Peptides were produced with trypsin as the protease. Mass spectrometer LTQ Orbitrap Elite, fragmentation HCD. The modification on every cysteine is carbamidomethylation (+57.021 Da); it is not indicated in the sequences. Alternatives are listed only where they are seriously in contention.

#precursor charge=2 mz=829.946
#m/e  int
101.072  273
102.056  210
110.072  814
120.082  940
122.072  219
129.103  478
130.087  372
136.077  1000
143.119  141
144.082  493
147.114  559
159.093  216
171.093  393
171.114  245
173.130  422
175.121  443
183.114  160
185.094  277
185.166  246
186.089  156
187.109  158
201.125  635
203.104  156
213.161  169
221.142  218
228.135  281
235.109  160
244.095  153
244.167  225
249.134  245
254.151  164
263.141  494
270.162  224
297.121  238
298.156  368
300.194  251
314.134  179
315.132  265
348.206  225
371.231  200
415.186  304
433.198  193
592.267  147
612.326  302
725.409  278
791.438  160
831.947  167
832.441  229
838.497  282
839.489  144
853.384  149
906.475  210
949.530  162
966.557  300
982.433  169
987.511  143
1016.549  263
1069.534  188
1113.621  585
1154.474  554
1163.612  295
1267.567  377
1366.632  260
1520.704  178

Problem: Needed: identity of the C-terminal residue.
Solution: R = arginine.

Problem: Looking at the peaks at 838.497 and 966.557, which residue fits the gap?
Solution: The two peaks differ by 128.060; this matches glutamine (Q), residue mass 128.059.

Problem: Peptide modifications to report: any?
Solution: No modifications to list.

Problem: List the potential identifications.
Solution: TTETIFQLIHQATR
Match probability: 0.90

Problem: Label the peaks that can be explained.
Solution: 120.082 (imm(F)); 110.072 (imm(H)); 1113.621 (y9); 175.121 (y1); 415.186 (b4-H2O); 612.326 (y5); 966.557 (y8); 838.497 (y7); 725.409 (y6); 185.094 (b2-H2O); 101.072 (imm(Q)); 102.056 (imm(E)); 433.198 (b4); 314.134 (b3-H2O); 949.530 (y8-NH3); 203.104 (b2)

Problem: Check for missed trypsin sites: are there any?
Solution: No missed cleavages.